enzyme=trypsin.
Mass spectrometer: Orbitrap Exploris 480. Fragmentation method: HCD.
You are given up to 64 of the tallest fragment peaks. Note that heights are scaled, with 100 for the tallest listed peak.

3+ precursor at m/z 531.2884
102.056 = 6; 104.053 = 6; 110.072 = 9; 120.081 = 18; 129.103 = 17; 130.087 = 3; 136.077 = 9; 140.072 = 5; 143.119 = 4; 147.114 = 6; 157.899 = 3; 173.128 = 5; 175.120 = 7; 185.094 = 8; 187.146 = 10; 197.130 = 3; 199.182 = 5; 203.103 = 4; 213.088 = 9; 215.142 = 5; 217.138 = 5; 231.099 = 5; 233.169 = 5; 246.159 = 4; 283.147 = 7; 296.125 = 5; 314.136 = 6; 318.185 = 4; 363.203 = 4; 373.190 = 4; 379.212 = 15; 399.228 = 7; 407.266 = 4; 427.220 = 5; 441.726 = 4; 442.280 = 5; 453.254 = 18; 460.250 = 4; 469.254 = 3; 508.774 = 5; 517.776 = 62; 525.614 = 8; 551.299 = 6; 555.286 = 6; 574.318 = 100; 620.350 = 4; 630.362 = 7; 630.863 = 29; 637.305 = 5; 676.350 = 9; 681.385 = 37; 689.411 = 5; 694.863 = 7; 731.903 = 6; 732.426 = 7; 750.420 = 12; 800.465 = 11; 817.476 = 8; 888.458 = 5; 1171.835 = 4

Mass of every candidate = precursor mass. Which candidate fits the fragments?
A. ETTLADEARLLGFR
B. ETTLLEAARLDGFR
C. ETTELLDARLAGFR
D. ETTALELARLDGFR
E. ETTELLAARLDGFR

B
Matched fragment ions of the b and y series: 7 for A, 9 for B, 7 for C, 6 for D and 7 for E.

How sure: very strong, 99%
Assignments: 574.318 y10++; 517.776 y9++; 681.385 y12++; 630.863 y11++; 453.254 y8++; 120.081 Imm-F; 379.212 y3+; 187.146 internal-TL-CO; 213.088 b2-H2O+; 525.614 p-NH3+++; 175.120 y1+; 102.056 a1+; 314.136 b3-H2O+; 731.903 y13++; 427.220 b4-H2O+; 215.142 internal-TL; 508.774 y9-H2O++; 231.099 b2+; 203.103 a2+; 197.130 internal-TL-H2O